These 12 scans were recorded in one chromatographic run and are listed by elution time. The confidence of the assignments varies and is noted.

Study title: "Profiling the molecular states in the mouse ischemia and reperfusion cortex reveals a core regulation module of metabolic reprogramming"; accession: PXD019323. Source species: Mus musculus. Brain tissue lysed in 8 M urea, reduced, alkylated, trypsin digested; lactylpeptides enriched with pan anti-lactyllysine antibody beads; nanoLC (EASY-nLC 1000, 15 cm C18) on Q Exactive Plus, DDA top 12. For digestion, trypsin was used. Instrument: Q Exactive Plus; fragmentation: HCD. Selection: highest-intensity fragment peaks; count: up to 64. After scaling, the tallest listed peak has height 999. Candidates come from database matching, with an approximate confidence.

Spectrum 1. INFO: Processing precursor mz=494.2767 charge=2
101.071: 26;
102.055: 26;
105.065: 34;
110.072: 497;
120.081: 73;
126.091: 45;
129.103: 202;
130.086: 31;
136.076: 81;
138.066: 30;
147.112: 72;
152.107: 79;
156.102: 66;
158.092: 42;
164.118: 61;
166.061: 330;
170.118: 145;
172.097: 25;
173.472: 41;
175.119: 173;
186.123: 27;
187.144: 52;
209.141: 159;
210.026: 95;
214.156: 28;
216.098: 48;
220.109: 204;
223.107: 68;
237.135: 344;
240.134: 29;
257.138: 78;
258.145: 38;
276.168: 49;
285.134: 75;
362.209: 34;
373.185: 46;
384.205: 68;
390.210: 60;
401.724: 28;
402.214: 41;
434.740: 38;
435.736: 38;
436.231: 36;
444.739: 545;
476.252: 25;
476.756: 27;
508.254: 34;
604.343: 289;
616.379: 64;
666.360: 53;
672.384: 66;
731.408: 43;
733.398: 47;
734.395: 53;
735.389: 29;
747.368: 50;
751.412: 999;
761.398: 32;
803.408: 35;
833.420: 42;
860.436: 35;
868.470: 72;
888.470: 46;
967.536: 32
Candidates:
#1 VHFK(hib)NTR [probable]
Modifications: hydroxyisobutyrylation on K4; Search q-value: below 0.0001; Protein: Large ribosomal subunit protein uL22 (Rpl17, Q9CPR4); Protein positions: 24-30
Matched peaks: 751.41 is y5 | 444.74 is y6^2+ | 110.07 is H immonium | 237.14 is b2 | 604.34 is y4 | 175.12 is y1 | 209.14 is a2 | 257.14 is HF-CO internal | 285.13 is HF internal | 120.08 is F immonium | 384.21 is b3 | 390.21 is y3 | 276.17 is y2 | 216.10 is NT internal | 733.40 is y5-H2O | 373.19 is y3-NH3 | 888.47 is y6 | 158.09 is y1-NH3 | 435.74 is y6-H2O^2+ | 362.21 is FK(hib) internal | 476.25 is FK(hib)N internal

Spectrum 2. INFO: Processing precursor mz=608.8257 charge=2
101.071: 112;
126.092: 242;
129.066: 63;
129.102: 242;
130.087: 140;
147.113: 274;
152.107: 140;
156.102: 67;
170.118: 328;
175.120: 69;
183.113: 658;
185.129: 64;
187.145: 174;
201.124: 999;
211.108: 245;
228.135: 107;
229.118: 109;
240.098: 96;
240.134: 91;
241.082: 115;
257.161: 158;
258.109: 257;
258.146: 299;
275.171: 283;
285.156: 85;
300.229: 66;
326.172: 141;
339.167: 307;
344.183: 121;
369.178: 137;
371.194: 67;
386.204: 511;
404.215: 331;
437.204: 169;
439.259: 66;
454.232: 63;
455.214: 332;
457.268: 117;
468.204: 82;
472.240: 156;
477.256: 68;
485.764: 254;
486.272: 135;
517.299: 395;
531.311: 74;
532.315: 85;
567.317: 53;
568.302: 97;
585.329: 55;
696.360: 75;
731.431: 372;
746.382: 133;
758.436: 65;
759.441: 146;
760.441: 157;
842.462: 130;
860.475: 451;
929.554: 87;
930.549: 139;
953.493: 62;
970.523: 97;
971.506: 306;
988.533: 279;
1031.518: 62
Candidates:
#1 EVQEK(hib)IEQK [probable]
Modifications: hydroxyisobutyrylation on K5; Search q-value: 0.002
Matched peaks: 201.12 is a2 | 386.20 is y3-H2O | 860.48 is y6 | 517.30 is y4 | 731.43 is y5 | 404.22 is y3 | 339.17 is b3-H2O | 971.51 is y7-NH3 | 258.15 is y2-NH3 | 275.17 is y2 | 988.53 is y7 | 147.11 is y1 | 258.11 is QE internal | 485.76 is y7-H2O^2+ | 211.11 is b2-H2O | 129.10 is y1-H2O | 257.16 is y2-H2O | 472.24 is QEK(hib) internal | 326.17 is EK(hib)-H2O internal | 130.09 is y1-NH3 | 842.46 is y6-H2O | 344.18 is EK(hib) internal | 457.27 is EK(hib)I internal | 101.07 is Q immonium | 229.12 is b2 | 228.14 is VQ internal | 970.52 is y7-H2O | 240.10 is QE-H2O internal | 371.19 is IEQ internal | 439.26 is EK(hib)I-H2O internal | 454.23 is QEK(hib)-H2O internal | 585.33 is QEK(hib)I internal

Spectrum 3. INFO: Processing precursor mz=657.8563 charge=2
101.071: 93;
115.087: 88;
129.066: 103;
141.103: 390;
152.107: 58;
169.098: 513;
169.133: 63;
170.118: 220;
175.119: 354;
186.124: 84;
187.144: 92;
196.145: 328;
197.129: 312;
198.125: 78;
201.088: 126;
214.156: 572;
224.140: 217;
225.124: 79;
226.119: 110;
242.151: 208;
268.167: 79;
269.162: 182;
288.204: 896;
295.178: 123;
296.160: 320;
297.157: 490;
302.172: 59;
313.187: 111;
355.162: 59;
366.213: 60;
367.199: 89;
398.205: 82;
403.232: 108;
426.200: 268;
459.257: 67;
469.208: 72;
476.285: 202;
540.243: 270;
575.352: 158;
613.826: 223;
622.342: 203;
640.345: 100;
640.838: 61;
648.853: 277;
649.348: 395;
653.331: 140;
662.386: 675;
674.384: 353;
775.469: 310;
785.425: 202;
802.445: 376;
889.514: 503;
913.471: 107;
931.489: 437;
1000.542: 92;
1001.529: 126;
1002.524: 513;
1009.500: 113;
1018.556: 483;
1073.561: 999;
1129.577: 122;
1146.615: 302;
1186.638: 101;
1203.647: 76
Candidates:
#1 QLAAEQGK(hib)DIR [probable]
Modifications: hydroxyisobutyrylation on K8; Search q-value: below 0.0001; Protein: Electron transfer flavoprotein-ubiquinone oxidoreductase, mitochondrial (Etfdh, Q921G7); Protein positions: 88-98
Matched peaks: 1073.56 is y9 | 288.20 is y2 | 214.16 is a2 | 1002.52 is y8 | 931.49 is y7 | 649.35 is prec-NH3^2+ | 802.45 is y6 | 175.12 is y1 | 674.38 is y5 | 296.16 is b3-NH3 | 648.85 is prec-H2O^2+ | 224.14 is b2-H2O | 242.15 is b2 | 785.43 is y6-NH3 | 201.09 is AE internal | 295.18 is b3-H2O | 1009.50 is b9-H2O | 313.19 is b3 | 403.23 is y3 | 913.47 is y7-H2O | 1186.64 is y10 | 101.07 is a1 | 367.20 is b4-NH3 | 225.12 is b2-NH3 | 366.21 is b4-H2O

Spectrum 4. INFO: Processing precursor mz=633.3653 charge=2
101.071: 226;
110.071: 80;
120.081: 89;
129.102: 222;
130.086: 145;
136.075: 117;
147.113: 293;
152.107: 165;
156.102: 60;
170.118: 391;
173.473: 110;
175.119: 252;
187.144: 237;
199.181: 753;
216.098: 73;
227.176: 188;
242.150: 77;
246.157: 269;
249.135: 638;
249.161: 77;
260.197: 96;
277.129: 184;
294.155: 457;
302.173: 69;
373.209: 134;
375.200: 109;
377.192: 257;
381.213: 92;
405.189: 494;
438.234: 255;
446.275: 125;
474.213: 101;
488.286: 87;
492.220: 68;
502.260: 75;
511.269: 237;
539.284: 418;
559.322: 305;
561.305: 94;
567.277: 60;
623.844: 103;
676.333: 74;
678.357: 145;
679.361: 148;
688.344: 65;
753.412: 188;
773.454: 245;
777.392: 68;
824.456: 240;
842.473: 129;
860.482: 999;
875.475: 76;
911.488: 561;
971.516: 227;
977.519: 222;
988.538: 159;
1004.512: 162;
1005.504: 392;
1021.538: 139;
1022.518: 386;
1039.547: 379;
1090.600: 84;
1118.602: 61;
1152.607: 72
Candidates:
#1 IIQSAK(hib)TGSFK [probable]
Modifications: hydroxyisobutyrylation on K6; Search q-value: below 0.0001
Matched peaks: 199.18 is a2 | 911.49 is y8 | 539.28 is y5 | 1022.52 is y9-NH3 | 1039.55 is y9 | 147.11 is y1 | 438.23 is y4 | 824.46 is y7 | 511.27 is y9-H2O^2+ | 101.07 is Q immonium | 129.10 is y1-H2O | 753.41 is y6 | 227.18 is b2 | 130.09 is y1-NH3 | 1021.54 is y9-H2O | 373.21 is SAK(hib) internal | 381.21 is y3 | 120.08 is F immonium

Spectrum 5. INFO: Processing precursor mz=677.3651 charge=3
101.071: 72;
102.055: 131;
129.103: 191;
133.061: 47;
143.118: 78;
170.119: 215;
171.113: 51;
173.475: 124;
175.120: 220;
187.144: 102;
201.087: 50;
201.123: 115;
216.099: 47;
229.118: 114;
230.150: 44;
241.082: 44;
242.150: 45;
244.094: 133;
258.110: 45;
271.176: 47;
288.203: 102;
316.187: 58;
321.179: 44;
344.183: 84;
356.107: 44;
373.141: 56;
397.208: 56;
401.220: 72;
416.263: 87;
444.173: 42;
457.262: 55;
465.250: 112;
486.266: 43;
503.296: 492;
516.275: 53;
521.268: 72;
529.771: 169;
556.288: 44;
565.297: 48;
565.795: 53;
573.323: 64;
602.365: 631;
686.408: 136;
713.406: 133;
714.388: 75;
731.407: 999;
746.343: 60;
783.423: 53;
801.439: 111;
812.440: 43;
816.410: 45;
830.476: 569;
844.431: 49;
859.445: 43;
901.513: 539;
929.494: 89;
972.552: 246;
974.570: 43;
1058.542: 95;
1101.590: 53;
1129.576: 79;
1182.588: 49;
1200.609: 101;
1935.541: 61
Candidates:
#1 TK(hib)KEIDQEAAVEVSQLR [uncertain]
#2 TKK(hib)EIDQEAAVEVSQLR [uncertain]
Positional isomers that this scan does not fully resolve.
Protein: Cytochrome b-c1 complex subunit Rieske, mitochondrial (Uqcrfs1, Q9CR68); Protein positions: 180-196
Matched peaks, taking the likeliest candidate: 731.41 is y6 | 602.37 is y5 | 830.48 is y7 | 901.51 is y8 | 503.30 is y4 | 972.55 is y9 | 175.12 is y1 | 529.77 is b8^2+ | 686.41 is b5 | 713.41 is y6-H2O | 244.09 is DQ internal | 102.06 is E immonium | 201.12 is ID-CO internal | 229.12 is ID internal | 465.25 is b7^2+ | 801.44 is b6 | 288.20 is y2 | 1200.61 is b10 | 1058.54 is b8 | 929.49 is b7 | 416.26 is y3 | 1129.58 is b9 | 143.12 is AV-CO internal | 714.39 is y6-NH3 | 101.07 is Q immonium | 401.22 is b6^2+ | 521.27 is b8-NH3^2+ | 573.32 is b4 | 316.19 is b2 | 783.42 is b6-H2O | 1101.59 is y10 | 565.80 is b9^2+ 13C | 171.11 is AV internal | 201.09 is EA internal | 1182.59 is b10-H2O | 565.30 is b9^2+ | 216.10 is SQ internal | 271.18 is y2-NH3 | 242.15 is QL internal | 258.11 is QE internal | 486.27 is y4-NH3 | 444.17 is DQEA internal

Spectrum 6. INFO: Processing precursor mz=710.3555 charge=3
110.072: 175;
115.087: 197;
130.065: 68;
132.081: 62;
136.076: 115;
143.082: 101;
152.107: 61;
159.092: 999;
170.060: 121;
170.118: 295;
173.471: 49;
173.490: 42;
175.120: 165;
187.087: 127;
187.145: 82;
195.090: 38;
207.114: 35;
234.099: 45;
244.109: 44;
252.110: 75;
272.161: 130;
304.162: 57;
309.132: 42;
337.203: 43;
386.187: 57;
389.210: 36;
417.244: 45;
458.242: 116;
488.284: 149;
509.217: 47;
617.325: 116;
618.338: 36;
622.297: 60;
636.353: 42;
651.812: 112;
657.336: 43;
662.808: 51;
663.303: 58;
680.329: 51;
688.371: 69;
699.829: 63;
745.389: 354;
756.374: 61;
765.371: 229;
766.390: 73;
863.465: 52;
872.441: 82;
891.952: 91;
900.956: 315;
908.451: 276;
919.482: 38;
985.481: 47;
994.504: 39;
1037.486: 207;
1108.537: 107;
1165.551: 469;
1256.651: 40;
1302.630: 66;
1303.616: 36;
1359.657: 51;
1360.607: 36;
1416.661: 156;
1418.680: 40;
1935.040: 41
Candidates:
#1 AAWGK(hib)IGGHGAEYGAEALER [probable]
Modifications: hydroxyisobutyrylation on K5; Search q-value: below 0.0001
Matched peaks: 159.09 is W immonium | 1165.55 is y11 | 745.39 is y7 | 900.96 is y17^2+ | 908.45 is y8 | 765.37 is y15^2+ | 1037.49 is y9 | 115.09 is a2 | 110.07 is H immonium | 175.12 is y1 | 1416.66 is y14 | 488.28 is y4 | 272.16 is GK(hib) internal | 617.33 is y5 | 458.24 is WGK(hib) internal | 136.08 is Y immonium | 651.81 is y12^2+ | 1108.54 is y10 | 143.08 is b2 | 891.95 is y17-H2O^2+ | 872.44 is y16^2+ | 252.11 is GGH internal | 688.37 is y6 | 1302.63 is y12 | 699.83 is y14-H2O^2+ | 756.37 is y15-H2O^2+ | 304.16 is y2 | 386.19 is b4 | 680.33 is y13^2+ | 985.48 is y18-NH3^2+ | 417.24 is y3 | 244.11 is WG internal | 309.13 is GGHG internal | 195.09 is GH internal

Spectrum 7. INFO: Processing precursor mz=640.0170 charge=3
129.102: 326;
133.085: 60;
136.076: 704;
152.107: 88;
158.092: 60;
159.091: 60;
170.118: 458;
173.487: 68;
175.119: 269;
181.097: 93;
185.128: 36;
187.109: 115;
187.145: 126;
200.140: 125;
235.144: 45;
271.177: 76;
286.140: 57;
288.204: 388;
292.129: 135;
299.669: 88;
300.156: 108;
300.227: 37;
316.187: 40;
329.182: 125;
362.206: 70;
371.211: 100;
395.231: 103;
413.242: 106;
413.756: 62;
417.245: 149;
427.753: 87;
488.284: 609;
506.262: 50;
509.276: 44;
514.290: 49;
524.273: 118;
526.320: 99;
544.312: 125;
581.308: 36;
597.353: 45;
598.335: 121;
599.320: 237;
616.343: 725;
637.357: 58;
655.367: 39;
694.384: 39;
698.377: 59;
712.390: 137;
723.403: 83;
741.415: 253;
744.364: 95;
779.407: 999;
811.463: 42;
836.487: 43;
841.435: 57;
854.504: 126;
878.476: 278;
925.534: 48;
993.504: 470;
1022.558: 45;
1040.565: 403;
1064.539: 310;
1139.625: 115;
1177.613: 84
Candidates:
#1 AKEPTK(hib)LADVYQAELR [probable]
Modifications: hydroxyisobutyrylation on K6; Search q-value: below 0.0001; Protein: Glial fibrillary acidic protein (Gfap, P03995); Protein positions: 103-118
Matched peaks: 779.41 is y6 | 616.34 is y5 | 136.08 is Y immonium | 488.28 is y4 | 993.50 is y8 | 1040.57 is b9 | 288.20 is y2 | 1064.54 is y9 | 878.48 is y7 | 175.12 is y1 | 741.42 is b6 | 599.32 is y5-NH3 | 417.25 is y3 | 712.39 is PTK(hib)LAD internal | 292.13 is YQ internal | 854.50 is b7 | 200.14 is b2 | 329.18 is b3 | 598.34 is y5-H2O | 1139.63 is b10 | 300.16 is LAD internal | 413.24 is PTK(hib) internal | 395.23 is PTK(hib)-H2O internal | 371.21 is b6^2+ | 299.67 is y5-H2O^2+ | 427.75 is b7^2+ | 1177.61 is y10 | 723.40 is b6-H2O | 271.18 is y2-NH3 | 362.21 is b6-H2O^2+ | 158.09 is y1-NH3 | 286.14 is ADV internal | 514.29 is K(hib)LAD internal | 925.53 is b8 | 1022.56 is b9-H2O | 509.28 is b5-H2O | 836.49 is b7-H2O | 316.19 is TK(hib) internal | 185.13 is LA internal

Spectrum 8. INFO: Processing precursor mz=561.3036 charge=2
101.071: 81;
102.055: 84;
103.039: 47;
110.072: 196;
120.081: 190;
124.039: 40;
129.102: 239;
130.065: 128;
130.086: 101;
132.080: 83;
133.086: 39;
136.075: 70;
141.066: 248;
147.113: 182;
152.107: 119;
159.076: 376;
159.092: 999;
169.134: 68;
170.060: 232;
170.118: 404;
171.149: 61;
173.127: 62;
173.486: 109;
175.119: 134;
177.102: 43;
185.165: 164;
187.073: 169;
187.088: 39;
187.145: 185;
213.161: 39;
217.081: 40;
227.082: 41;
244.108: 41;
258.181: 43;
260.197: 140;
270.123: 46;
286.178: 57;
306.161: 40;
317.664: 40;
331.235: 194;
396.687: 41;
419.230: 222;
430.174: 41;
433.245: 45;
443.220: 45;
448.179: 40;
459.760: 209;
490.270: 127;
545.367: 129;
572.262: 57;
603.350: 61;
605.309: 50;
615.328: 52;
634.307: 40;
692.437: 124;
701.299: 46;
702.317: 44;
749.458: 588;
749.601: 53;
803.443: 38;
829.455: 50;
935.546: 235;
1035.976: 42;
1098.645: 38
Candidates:
#1 GEWGFK(hib)ALK [probable]
Modifications: hydroxyisobutyrylation on K6; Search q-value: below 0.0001; Protein: COP9 signalosome complex subunit 2 (Cops2, P61202); Protein positions: 65-73
Matched peaks: 159.09 is W immonium | 749.46 is y6 | 159.08 is a2 | 129.10 is y1-H2O | 935.55 is y7 | 419.23 is GFK(hib) internal | 459.76 is y7-NH3^2+ | 331.24 is y3 | 120.08 is F immonium | 147.11 is y1 | 187.07 is b2 | 260.20 is y2 | 545.37 is y4 | 490.27 is GFK(hib)A internal | 692.44 is y5 | 130.09 is y1-NH3 | 102.06 is E immonium | 286.18 is K(hib)A internal | 605.31 is WGFK(hib) internal | 433.25 is FK(hib)A internal | 258.18 is K(hib)A-CO internal | 430.17 is b4 | 244.11 is WG internal

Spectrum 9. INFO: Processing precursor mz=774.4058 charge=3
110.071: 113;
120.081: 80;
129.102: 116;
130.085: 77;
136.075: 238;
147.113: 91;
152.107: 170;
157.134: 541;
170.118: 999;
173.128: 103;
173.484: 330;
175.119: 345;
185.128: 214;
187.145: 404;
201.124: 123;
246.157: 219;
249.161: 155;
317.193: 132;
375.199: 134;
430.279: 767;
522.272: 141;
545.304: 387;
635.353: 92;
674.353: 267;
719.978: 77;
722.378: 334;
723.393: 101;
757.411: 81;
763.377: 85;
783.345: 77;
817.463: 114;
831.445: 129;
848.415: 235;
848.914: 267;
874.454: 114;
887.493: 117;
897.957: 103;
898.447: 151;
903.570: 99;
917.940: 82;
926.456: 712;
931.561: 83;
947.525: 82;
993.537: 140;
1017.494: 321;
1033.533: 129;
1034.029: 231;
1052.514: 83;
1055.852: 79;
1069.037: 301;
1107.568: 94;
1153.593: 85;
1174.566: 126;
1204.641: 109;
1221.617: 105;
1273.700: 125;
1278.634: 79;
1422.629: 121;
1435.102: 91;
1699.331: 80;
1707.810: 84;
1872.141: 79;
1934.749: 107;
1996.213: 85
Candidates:
#1 KDEIATVETINNGK(hib)SIFEAR [probable]
Modifications: hydroxyisobutyrylation on K14; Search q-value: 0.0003; Protein: 4-trimethylaminobutyraldehyde dehydrogenase (Aldh9a1, Q9JLJ2); Protein positions: 88-107
Matched peaks: 175.12 is y1 | 722.38 is y6 | 246.16 is y2 | 522.27 is y4 | 993.54 is y8 | 375.20 is y3 | 874.45 is y15-NH3^2+ | 1221.62 is y10 | 1107.57 is y9 | 635.35 is y5 | 757.41 is b7 | 120.08 is F immonium

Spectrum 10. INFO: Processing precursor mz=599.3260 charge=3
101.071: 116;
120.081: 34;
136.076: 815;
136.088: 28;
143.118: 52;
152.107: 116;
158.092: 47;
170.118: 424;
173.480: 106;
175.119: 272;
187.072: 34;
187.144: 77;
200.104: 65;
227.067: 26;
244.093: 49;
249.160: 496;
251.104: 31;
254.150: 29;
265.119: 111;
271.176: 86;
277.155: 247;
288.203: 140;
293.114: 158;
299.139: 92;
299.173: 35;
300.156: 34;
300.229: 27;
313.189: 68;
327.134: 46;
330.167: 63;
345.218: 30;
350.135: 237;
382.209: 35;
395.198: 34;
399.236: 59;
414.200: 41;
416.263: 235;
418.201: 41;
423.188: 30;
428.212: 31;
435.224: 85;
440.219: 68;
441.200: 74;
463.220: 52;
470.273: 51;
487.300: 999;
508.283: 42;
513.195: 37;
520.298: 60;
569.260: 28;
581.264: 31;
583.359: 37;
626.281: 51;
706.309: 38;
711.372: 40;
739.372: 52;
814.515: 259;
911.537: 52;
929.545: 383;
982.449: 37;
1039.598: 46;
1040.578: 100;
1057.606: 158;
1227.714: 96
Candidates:
#1 LYYEGLQDK(hib)LAQIR [probable]
Modifications: hydroxyisobutyrylation on K9; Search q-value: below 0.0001; Protein: Hepatocyte growth factor-regulated tyrosine kinase substrate (Hgs, Q99LI8); Protein positions: 463-476
Matched peaks: 487.30 is y4 | 136.08 is Y immonium | 249.16 is a2 | 929.55 is y7 | 175.12 is y1 | 814.52 is y6 | 277.16 is b2 | 350.14 is YEG internal | 416.26 is y3 | 1057.61 is y8 | 293.11 is YE internal | 288.20 is y2 | 101.07 is Q immonium | 265.12 is YE-CO internal | 1040.58 is y8-NH3 | 1227.71 is y10 | 299.14 is YY-CO internal | 271.18 is y2-NH3 | 440.22 is b3 | 313.19 is LAQ internal | 200.10 is AQ internal | 330.17 is DK(hib) internal | 520.30 is y8-H2O^2+ | 399.24 is y3-NH3 | 463.22 is YEGL internal | 911.54 is y7-H2O | 739.37 is b6 | 626.28 is b5 | 470.27 is y4-NH3 | 244.09 is QD internal | 158.09 is y1-NH3 | 327.13 is YY internal | 1039.60 is y8-H2O | 414.20 is GLQD internal | 711.37 is a6 | 583.36 is y5-NH3 | 513.20 is YYEG internal | 982.45 is b8 | 299.17 is GLQ internal | 300.16 is EGL internal | 187.07 is EG internal | 428.21 is EGLQ internal | 569.26 is b4

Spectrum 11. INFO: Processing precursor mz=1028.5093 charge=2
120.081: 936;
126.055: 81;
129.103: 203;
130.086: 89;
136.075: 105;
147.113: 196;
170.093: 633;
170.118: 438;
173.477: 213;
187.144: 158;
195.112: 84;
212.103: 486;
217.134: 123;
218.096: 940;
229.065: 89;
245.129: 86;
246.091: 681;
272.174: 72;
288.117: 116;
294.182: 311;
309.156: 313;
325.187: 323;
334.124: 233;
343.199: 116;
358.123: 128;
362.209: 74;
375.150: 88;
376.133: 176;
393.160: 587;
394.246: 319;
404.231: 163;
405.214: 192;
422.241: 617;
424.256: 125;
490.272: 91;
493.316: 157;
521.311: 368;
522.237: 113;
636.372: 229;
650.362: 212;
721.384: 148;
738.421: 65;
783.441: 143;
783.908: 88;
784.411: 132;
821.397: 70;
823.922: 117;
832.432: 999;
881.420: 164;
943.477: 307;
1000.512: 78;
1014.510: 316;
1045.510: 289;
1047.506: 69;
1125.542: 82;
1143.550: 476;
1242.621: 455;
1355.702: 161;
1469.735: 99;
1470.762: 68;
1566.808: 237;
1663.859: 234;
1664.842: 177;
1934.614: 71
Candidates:
#1 NMFPPNLVEAC(cam)FK(hib)QFK [probable]
Modifications: carbamidomethylation on C11 and hydroxyisobutyrylation on K13; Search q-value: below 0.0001
Matched peaks: 832.43 is y13^2+ | 218.10 is a2 | 120.08 is F immonium | 246.09 is b2 | 422.24 is y3 | 393.16 is b3 | 212.10 is PN internal | 1143.55 is y8 | 1242.62 is y9 | 521.31 is PPNLV internal | 325.19 is PNL internal | 1014.51 is y7 | 309.16 is PPN internal | 294.18 is y2 | 943.48 is y6 | 1566.81 is y12 | 1663.86 is y13 | 636.37 is y4 | 129.10 is y1-H2O | 147.11 is y1 | 405.21 is y3-NH3 | 376.13 is b3-NH3 | 404.23 is y3-H2O | 1355.70 is y10 | 783.44 is y5 | 784.41 is y12^2+ 13C | 424.26 is PNLV internal | 217.13 is FP-CO internal | 823.92 is y13-NH3^2+ | 343.20 is K(hib)Q internal | 522.24 is C(cam)FK(hib) internal | 1469.74 is y11 | 130.09 is y1-NH3 | 229.07 is b2-NH3 | 375.15 is b3-H2O | 783.91 is y12^2+ | 245.13 is FP internal | 195.11 is PP internal | 1125.54 is y8-H2O | 362.21 is FK(hib) internal

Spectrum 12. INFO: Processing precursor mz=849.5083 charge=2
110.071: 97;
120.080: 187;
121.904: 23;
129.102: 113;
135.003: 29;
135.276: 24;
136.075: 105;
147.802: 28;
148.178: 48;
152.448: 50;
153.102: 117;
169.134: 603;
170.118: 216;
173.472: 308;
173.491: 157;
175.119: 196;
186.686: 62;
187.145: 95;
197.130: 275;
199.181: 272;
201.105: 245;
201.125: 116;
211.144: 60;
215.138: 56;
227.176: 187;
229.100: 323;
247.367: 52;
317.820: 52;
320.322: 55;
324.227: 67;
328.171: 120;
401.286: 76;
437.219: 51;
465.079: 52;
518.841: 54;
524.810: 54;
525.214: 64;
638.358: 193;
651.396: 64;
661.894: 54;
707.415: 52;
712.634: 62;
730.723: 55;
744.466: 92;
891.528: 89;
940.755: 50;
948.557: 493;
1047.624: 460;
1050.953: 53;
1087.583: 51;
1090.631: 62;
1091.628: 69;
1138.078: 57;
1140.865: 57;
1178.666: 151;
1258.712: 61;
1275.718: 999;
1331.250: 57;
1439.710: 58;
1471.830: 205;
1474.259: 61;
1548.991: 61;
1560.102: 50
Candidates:
#1 LIPVPMVGFK(hib)ELLR [probable]
Modifications: hydroxyisobutyrylation on K10; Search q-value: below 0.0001; Protein: Nuclear pore complex protein Nup54 (Nup54, Q8BTS4); Protein positions: 325-338
Matched peaks: 1275.72 is y10 | 169.13 is PV-CO internal | 948.56 is y7 | 1047.62 is y8 | 229.10 is PM internal | 197.13 is PV internal | 199.18 is a2 | 201.11 is PM-CO internal | 1471.83 is y12 | 175.12 is y1 | 638.36 is y10^2+ | 120.08 is F immonium | 227.18 is b2 | 1178.67 is y9 | 328.17 is VPM internal | 744.47 is y5 | 891.53 is y6 | 401.29 is y3 | 324.23 is b3 | 651.40 is b6 | 211.14 is IP internal